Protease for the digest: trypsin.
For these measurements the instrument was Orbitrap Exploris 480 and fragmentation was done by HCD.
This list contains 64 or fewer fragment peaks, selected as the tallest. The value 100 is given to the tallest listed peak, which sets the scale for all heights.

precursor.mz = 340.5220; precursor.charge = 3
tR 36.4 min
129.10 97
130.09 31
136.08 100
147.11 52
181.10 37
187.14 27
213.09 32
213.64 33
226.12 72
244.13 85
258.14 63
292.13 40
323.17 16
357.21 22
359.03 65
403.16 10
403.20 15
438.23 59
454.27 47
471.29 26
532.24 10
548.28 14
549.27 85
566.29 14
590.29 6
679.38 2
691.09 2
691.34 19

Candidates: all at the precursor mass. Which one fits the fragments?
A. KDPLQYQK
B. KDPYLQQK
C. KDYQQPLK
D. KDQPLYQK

The answer is A.

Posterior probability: 99%
Marked peaks:
- Imm-Y, 136.08
- y1-H2O, 129.10
- y4-NH3, 549.27
- b2, 244.13
- b2-H2O, 226.12
- y2-NH3, 258.14
- y3, 438.23
- y1, 147.11
- b4, 454.27
- QY internal, 292.13
- DP internal, 213.09
- y1-NH3, 130.09
- b3-H2O, 323.17
- y4-H2O, 548.28
- y4, 566.29
- y5, 679.38